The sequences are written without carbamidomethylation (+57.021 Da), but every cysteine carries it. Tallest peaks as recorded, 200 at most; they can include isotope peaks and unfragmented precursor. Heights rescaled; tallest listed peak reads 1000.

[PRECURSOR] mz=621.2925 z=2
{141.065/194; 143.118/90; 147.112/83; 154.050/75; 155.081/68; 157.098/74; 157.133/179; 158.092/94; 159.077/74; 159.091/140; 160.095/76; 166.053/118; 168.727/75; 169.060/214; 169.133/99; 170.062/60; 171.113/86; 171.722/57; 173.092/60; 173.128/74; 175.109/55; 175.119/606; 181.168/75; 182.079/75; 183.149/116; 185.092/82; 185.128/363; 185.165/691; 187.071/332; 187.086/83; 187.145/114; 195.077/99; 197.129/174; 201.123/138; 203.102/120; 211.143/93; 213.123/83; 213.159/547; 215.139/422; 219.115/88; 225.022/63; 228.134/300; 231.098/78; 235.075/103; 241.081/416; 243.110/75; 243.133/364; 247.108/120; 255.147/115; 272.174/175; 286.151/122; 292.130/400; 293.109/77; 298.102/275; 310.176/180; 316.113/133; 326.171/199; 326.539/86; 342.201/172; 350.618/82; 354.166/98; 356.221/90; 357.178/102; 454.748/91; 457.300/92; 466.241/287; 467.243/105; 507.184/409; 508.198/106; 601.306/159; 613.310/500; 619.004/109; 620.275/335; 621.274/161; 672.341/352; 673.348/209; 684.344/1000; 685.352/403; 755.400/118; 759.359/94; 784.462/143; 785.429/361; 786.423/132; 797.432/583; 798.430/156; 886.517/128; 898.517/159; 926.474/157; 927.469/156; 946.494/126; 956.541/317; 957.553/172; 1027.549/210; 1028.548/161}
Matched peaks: y1 at 175.119; y3 at 466.241; y4 at 613.310; y5 at 684.344; y6 at 797.432; y7 at 926.474; b2 at 187.071; b3 at 316.113; y1-NH3 at 158.092; y2-NH3 at 286.151; b2-H2O at 169.060; b3-H2O at 298.102; a2 at 159.077; b2-H2O M+1 at 170.062; y3 M+1 at 467.243; y5 M+1 at 685.352; y6 M+1 at 798.430
Leading candidate: EGEELAFYQR (prob. 99%)
Mods: none
Monoisotopic mass: 1240.5724 Da
Mass error: -1.6 ppm
Protein: 40S ribosomal protein S8 (MMYC01_200759, A0A175WGV3)
Location: 178-187
Protein's organism: Madurella mycetomatis
Peptide ends: one end was not made by the enzyme
Order taken from the database: E1-G2, Y8-Q9

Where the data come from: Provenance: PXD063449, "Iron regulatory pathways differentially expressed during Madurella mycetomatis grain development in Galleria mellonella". Material from Madurella mycetomatis was analysed. Recorded for this sample: strain: MM55; material: mycelia; treatment: iron limitation; time: 7 days; medium: iron-deplete yeast nitrogen base with glucose and glutamine, pH 6.5; extract: SDS lysate, FASP tryptic digest. Protease used: trypsin. Peptides were fragmented with HCD and the spectra were recorded on Q Exactive.